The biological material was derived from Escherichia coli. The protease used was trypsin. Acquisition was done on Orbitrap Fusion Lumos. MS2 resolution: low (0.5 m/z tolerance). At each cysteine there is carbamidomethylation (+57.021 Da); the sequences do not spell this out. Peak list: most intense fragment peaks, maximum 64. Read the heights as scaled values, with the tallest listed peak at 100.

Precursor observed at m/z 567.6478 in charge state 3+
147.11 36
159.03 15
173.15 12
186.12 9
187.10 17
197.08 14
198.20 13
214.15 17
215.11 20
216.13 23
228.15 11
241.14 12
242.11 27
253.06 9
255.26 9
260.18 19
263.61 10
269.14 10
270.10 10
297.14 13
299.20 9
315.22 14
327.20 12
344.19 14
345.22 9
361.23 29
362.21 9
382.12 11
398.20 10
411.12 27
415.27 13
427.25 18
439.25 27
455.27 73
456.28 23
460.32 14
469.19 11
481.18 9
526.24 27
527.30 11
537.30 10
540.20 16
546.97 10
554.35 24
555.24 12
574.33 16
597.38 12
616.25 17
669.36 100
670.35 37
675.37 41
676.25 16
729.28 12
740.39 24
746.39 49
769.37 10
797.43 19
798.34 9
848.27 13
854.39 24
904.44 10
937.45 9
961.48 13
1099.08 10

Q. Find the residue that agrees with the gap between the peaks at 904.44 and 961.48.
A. The match is glycine (G): gap 57.04, residue mass 57.02.

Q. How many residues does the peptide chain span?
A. A total of 17 residues.

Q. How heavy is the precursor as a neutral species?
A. 1699.922 Da, found by subtracting 1.00728 from the m/z and multiplying the difference by 3.

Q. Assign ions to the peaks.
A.
- b6, 669.36
- b4, 455.27
- y7, 746.39
- y6, 675.37
- b6 isotope, 670.35
- y1, 147.11
- y3, 361.23
- b9, 854.39
- b5, 554.35
- b7, 740.39
- b4 isotope, 456.28
- y2, 260.18
- b8, 797.43
- b2, 214.15
- y5, 574.33
- y6 isotope, 676.25
- y3-NH3, 344.19
- y4, 460.32
- b2-NH3, 197.08
- y10, 961.48
- b3, 327.20
- b5 isotope, 555.24
- b10-H2O++, 469.19
- b4++, 228.15
- y9, 904.44
- b5-NH3, 537.30
- a3, 299.20
- y10++, 481.18
- y3 isotope, 362.21
- b10-H2O, 937.45
- b8 isotope, 798.34
- a2, 186.12

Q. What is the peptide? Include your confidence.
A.
- GRLQVDAGGTATNVTLK, probability 0.99